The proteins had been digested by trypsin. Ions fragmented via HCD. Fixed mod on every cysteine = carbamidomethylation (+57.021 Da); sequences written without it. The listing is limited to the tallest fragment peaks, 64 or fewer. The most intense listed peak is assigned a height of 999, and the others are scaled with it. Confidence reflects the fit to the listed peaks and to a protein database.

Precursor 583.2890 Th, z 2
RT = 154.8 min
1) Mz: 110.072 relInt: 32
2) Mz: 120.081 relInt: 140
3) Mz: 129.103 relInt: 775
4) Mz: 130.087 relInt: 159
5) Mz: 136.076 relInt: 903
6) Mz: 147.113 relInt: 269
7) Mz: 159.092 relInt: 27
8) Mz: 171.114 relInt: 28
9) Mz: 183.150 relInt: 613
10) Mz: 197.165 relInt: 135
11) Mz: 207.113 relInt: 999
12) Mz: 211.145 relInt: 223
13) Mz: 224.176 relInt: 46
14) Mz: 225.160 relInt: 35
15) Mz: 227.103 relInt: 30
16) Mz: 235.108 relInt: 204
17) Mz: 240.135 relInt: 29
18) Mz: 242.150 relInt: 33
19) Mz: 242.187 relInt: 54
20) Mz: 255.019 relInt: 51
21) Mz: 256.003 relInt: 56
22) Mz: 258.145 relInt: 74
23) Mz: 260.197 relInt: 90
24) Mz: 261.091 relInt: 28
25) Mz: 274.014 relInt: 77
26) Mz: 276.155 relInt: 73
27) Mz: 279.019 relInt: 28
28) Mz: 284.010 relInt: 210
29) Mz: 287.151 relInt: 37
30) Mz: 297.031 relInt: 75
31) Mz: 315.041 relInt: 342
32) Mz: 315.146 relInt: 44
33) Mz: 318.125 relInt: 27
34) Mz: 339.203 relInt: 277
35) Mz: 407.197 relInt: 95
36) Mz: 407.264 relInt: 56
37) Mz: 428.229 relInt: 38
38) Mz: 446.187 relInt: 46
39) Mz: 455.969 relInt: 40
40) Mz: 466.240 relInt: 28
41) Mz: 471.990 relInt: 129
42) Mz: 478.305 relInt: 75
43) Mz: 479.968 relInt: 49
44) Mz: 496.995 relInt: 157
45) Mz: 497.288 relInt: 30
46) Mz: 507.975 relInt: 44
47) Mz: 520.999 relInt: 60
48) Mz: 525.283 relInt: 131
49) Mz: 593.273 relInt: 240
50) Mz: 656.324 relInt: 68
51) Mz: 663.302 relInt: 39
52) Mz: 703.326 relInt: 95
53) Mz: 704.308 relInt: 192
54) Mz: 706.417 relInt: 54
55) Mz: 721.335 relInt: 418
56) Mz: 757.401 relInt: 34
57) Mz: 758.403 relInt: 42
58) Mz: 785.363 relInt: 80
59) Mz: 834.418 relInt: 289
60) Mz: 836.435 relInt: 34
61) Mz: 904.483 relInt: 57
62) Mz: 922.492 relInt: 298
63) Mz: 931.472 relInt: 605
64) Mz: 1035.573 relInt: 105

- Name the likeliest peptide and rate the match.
  AYPIQWMEK (prob. 0.99)

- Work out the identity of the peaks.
  129.103 y1-H2O+, 130.087 y1-NH3+, 136.076 Y immonium, 147.113 y1+, 159.092 W immonium, 183.150 int. PI-CO, 207.113 a2+, 211.145 int. PI, 235.108 b2+, 242.150 int. IQ, 258.145 y2-H2O+, 261.091 int. ME, 276.155 y2+, 287.151 int. QW-CO, 315.146 int. QW, 318.125 int. WM, 339.203 int. PIQ, 407.197 y3+, 428.229 int. IQW, 446.187 int. QWM, 466.240 y7++, 525.283 int. PIQW, 593.273 y4+, 656.324 int. PIQWM, 703.326 y5-H2O+, 704.308 y5-NH3+, 721.335 y5+, 785.363 int. PIQWME, 834.418 y6+, 931.472 y7+

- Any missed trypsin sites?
  No, none.